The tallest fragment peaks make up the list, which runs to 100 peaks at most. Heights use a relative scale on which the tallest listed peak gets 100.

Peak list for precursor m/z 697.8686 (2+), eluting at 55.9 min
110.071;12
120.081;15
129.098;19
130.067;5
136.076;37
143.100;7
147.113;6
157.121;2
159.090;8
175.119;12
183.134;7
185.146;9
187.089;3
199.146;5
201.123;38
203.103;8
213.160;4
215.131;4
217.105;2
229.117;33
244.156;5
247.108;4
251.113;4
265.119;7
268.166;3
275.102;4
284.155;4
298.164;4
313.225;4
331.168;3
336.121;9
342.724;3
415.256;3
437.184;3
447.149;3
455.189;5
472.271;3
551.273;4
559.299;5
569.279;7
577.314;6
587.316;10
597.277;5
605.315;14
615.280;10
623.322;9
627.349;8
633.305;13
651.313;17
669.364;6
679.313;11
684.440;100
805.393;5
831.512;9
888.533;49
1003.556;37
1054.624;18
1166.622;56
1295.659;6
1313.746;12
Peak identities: 684.440: y6, 1166.622: y10, 888.533: y8, 201.123: a2, 1003.556: y9, 136.076: immonium Y, 229.117: b2, 120.081: immonium F, 175.119: y1, 336.121: YDG internal, 831.512: y7, 1295.659: y11, 213.160: LV internal, 342.724: y6^2
Interpretation: VEYDGFPSLLVR (99%)
Modified residues: none
Calculated mass: 1393.7242 Da
Precursor mass error: -1.1 ppm
Intensity explained: 57%
Cleavages seen: 7 of 11

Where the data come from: Peptides were generated by digestion with trypsin.